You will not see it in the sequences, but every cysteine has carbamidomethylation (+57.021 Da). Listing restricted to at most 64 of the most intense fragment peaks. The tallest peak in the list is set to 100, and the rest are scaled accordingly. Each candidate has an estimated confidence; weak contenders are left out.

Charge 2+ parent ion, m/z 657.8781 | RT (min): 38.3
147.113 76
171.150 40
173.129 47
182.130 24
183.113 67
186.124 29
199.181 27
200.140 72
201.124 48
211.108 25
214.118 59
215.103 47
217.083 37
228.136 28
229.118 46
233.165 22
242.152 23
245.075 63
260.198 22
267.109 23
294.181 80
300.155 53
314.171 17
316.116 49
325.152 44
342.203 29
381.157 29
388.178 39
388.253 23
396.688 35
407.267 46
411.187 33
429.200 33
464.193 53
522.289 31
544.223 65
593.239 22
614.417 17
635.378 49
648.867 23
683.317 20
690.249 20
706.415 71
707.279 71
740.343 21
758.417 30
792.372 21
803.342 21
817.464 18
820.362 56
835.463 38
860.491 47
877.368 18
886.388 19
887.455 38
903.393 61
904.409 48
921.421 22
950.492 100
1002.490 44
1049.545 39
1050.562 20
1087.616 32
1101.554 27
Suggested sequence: QVNIDMIIQLK
Confidence in the match: near certain
Modified residues: none
Formula: C58H103N15O17S
Monoisotopic mass: 1313.7377 Da
Mass error: +3.0 ppm
Explained intensity: 17%
Bonds covered: 6 of 10
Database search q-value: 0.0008
Residues whose order the peaks leave open: Q1-V2, N3-I4, D5-M6
Interpreted peaks:
y1	147.113
a2	200.140
b2-NH3	211.108
b2	228.136
y2	260.198
b3-NH3	325.152
y3	388.253
y5	614.417
p-H2O 2+	648.867
b6-H2O	683.317
y7	860.491
y9	1087.616
Further peaks fit a co-eluting peptide: YYHENLTVDEALDIFK, 3+, precursor 657.33. Ions: y2 294.181, y3 407.267, b3 464.193, y4 522.289, b4 593.239, y5 635.378, y6 706.415, b5 707.279, b6 820.362, y9 1049.545

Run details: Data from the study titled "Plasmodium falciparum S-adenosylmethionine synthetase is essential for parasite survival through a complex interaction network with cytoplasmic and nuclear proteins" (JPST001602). The sample: organism: Plasmodium falciparum; strain: NF54; extract: streptavidin pull-down of biotinylated proteins; method: nanoLC-MS/MS Orbitrap Exploris 480 DDA positive mode. Proteolysis was carried out with trypsin. The fragments were produced by HCD.